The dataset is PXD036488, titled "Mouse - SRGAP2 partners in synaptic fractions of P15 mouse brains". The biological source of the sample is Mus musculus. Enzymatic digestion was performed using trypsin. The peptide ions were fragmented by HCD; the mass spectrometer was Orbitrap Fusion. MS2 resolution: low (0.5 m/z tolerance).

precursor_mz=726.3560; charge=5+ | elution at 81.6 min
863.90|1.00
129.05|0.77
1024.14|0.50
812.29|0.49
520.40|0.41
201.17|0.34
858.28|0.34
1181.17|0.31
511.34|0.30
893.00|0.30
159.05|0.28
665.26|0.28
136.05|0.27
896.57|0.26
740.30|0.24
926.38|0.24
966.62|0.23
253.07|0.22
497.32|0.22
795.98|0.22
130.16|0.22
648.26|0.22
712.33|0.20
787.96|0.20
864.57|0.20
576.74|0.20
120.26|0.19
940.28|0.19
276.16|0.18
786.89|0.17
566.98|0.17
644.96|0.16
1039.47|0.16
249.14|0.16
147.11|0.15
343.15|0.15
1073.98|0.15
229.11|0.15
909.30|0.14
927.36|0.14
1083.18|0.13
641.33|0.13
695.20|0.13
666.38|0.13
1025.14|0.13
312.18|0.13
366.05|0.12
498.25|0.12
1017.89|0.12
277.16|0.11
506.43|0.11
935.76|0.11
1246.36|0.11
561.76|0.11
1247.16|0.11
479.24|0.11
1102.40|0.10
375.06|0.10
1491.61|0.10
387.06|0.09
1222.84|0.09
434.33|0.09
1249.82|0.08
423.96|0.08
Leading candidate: HDIIGEFKVPMNTVDFGHVTEEWRDLQSAEK [0.99]
PTMs: none
Error: -0.8 ppm
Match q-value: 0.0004
Observed mass: 3626.744 Da
Marked peaks: immonium F = 120.26 | y1-H2O = 129.05 | y1 = 147.11 | immonium W = 159.05 | b2 = 253.07 | y2 = 276.16 | b3 = 366.05 | y4 = 434.33 | b4 = 479.24 | b9^2+ = 520.40 | y9^2+ = 566.98 | y16^3+ = 644.96 | b6 = 665.26 | b6 13C = 666.38 | y20^3+ = 787.96 | y13^2+ = 795.98 | b7 = 812.29 | y22^3+ = 863.90 | y14^2+ = 864.57 | y15^2+ = 893.00 | b8 = 940.28 | y16^2+ = 966.62 | y17^2+ = 1024.14 | b9 = 1039.47 | y18^2+ = 1073.98 | y20^2+ = 1181.17 | y21^2+ = 1246.36 | y12 = 1491.61